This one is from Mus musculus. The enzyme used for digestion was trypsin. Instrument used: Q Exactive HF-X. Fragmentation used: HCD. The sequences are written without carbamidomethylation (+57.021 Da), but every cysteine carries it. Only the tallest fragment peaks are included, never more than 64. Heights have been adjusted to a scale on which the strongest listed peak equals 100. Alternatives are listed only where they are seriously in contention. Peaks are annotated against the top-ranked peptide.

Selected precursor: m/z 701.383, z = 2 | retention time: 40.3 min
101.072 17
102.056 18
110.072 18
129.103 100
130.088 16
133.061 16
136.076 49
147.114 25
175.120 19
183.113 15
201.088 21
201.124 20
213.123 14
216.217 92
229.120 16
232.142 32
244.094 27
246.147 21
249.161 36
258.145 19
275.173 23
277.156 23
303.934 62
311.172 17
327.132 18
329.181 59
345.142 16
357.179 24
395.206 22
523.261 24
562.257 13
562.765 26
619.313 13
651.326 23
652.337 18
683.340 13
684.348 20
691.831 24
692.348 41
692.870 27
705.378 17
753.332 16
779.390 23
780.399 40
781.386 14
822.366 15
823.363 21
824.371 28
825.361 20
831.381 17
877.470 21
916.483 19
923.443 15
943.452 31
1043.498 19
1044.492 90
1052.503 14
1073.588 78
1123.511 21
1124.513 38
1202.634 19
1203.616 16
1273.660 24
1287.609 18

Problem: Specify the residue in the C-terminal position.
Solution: That is lysine (K).

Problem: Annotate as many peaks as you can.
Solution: y1 at 147.114, y2 at 275.173, y6 at 705.378, y8 at 877.470, y10 at 1073.588, y11 at 1202.634, y12 at 1273.660, b3 at 329.181, y1-H2O at 129.103, y1-NH3 at 130.088, y2-NH3 at 258.145, b2-NH3 at 183.113, b3-H2O at 311.172, precursor-NH3²⁺ at 692.870, internal SEQ-H2O at 327.132, internal SEQ at 345.142, imm. Q at 101.072, imm. E at 102.056

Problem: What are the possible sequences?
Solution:
- KAEPVTATLSEQK	0.99

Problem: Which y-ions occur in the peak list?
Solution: y1, y2, y6, y8, y10, y11 and y12.

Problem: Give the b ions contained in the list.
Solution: b3.

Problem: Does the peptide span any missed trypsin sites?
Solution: 1 missed: after K1.

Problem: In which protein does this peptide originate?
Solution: Alpha/beta-tubulin-N-acetyltransferase 9 (Nat9, Q3UG98), residues 202 to 214.